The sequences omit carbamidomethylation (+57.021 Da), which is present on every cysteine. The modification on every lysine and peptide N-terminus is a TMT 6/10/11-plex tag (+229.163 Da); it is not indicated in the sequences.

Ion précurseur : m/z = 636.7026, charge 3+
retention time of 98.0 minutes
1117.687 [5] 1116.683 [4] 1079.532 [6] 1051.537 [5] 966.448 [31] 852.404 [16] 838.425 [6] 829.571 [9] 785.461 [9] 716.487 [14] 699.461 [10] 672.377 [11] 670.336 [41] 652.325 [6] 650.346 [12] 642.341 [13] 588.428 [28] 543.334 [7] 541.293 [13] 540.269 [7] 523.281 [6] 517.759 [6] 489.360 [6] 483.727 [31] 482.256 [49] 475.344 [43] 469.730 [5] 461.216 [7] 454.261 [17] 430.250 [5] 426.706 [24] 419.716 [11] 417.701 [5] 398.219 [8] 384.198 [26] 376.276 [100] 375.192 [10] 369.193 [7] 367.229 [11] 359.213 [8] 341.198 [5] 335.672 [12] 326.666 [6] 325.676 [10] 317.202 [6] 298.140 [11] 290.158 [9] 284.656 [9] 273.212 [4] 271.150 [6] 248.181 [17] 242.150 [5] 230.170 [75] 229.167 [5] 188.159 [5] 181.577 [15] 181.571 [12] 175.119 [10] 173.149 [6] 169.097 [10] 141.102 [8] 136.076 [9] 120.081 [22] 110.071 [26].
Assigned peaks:
376.28: y1 +K
475.34: y2 +V
588.43: y3 +L
716.49: y4 +Q
829.57: y5 +L
367.23: b1 +H
482.26: b2 +D
290.16: b3 2+ +P
650.35: b4 +A
325.68: b4 2+
369.19: b5 2+ +S
852.40: b6 +D
426.71: b6 2+
966.45: b7 +N
483.73: b7 2+
1079.53: b8 +I
540.27: b8 2+
699.46: y4-NH3
417.70: b6-H2O 2+
652.33: b10-NH3 2+
454.26: a2
1051.54: a8
141.10: internal-PA-CO
169.10: internal-PA
242.15: internal-LQ
110.07: imm(H)
230.17: intact tag
Match: HDPASDNILQLVK - 99%
Modified residues: only the fixed ones | Precursor mass error: -1.2 ppm | Share of listed intensity explained: 61% | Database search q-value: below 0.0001 | Source protein: Serine/threonine-protein kinase D1 (Prkd1, Q62101) | Position in protein: 104-116 | Order not fixed by the main ion series: none

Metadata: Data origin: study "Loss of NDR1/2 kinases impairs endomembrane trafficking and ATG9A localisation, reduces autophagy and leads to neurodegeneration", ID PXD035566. The analysed material came from Mus musculus. Experimental condition: strain: C57BL/6J background; material: hippocampus; time: postnatal day 20; extract: total proteome (phospho-enrichment flow-through), high-pH reversed-phase fraction; tmt mix: 5 control and 5 Ndr1/2 double knockout hippocampi; fraction: high-pH fraction 4. For digestion, trypsin was used. Precursors were fragmented using HCD; instrument: Orbitrap Eclipse.